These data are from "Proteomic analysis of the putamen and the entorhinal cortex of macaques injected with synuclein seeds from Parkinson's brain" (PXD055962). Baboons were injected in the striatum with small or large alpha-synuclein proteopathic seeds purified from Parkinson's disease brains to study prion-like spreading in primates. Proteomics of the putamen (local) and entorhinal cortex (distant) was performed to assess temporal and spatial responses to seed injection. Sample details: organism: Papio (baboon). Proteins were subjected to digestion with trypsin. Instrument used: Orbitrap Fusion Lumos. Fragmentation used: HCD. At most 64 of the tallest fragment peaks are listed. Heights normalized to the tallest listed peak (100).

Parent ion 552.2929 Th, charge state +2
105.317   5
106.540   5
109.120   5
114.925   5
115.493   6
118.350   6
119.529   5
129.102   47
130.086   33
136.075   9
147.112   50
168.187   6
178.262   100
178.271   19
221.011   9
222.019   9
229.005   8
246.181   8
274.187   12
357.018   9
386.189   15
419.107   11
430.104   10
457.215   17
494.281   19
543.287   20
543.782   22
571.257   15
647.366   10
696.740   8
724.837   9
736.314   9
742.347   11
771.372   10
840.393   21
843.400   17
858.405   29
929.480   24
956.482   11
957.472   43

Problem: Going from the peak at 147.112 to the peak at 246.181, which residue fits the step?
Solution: The peaks are 99.069 apart, matching valine (V) with residue mass 99.068.

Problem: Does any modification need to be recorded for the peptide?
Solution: No, nothing to report.

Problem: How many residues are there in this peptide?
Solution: 10 amino acid residues.

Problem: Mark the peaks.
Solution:
147.112 → y1
246.181 → y2
647.366 → y6
457.215 → b4
571.257 → b5
771.372 → b7
386.189 → b7^2+
858.405 → b8
957.472 → b9
129.102 → y1-18
130.086 → y1-17
840.393 → b8-18
929.480 → a9
543.287 → precursor-18^2+
543.782 → precursor-17^2+

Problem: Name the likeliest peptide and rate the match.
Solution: RGQDNLSSVK
Match probability: 99%

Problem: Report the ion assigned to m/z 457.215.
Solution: The ion b4 accounts for m/z 457.215: the first 4 residues (RGQD), charge 1+.

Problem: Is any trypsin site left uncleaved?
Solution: The enzyme failed to cut after R1, giving a count of 1.